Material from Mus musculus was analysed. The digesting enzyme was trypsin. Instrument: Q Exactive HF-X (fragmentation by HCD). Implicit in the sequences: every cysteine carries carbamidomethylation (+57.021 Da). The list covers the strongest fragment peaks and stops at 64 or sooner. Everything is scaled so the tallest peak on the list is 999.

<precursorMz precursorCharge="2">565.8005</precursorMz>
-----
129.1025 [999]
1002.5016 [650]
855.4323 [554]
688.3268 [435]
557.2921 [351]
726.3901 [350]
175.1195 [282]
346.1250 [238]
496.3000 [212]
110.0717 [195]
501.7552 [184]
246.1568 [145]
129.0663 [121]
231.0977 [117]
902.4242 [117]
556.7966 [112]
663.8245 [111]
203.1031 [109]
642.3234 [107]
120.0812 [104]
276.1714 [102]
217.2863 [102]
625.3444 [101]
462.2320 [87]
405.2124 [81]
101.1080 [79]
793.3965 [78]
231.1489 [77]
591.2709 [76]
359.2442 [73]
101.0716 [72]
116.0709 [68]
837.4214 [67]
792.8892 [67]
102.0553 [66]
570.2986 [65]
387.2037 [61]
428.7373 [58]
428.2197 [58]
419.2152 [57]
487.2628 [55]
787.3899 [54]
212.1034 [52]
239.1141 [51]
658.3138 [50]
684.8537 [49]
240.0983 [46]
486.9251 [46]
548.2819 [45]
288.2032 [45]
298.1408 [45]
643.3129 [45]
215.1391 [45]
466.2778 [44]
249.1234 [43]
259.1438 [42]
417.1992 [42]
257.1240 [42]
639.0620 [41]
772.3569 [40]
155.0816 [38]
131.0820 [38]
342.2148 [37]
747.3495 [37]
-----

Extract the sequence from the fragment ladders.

The neutral mass of the precursor (m/z 565.8005, 2+) is 1129.586 Da.

y series from the C-terminal end, starting value H2O + H+ (19.018):
y1 175.1195: +156.1017 = R
y2 288.2032: +113.0837 = L/I
y3 359.2442: +71.0410 = A
y4 496.3000: +137.0558 = H
y5 625.3444: +129.0444 = E
y6 726.3901: +101.0457 = T
y7 855.4323: +129.0422 = E
y8 1002.5016: +147.0693 = F
Gap from the last y ion to MH+: 128.09 = K

b ladder (N-terminus first), start = proton (1.007):
b2 276.1714: +275.1641 = tentatively F + K, order unknown
b3 405.2124: +129.0410 = E
b? 772.3569: +367.1445 = a gap, left open
Step from the final b ion to the whole peptide (MH+ - H2O): 340.23 = a gap, left open

The spectrum is assigned to KFETEHALR, calculated mass 1129.588 Da. The steps do not tell L from I, so the letters chosen there are not shown by the ladders.

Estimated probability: 99%
Identified fragments: 175.1195 [y1], 288.2032 [y2], 359.2442 [y3], 496.3000 [y4], 625.3444 [y5], 726.3901 [y6], 855.4323 [y7], 428.2197 [y7^2+], 1002.5016 [y8], 501.7552 [y8^2+], 276.1714 [b2], 405.2124 [b3], 772.3569 [b6], 342.2148 [y3-NH3], 837.4214 [y7-H2O], 419.2152 [y7-H2O^2+], 259.1438 [b2-NH3], 387.2037 [b3-H2O], 101.1080 [a1], 556.7966 [prec-H2O^2+], 557.2921 [prec-NH3^2+], 203.1031 [ET-CO internal], 231.0977 [ET internal], 102.0553 [Imm-E], 110.0717 [Imm-H], 120.0812 [Imm-F]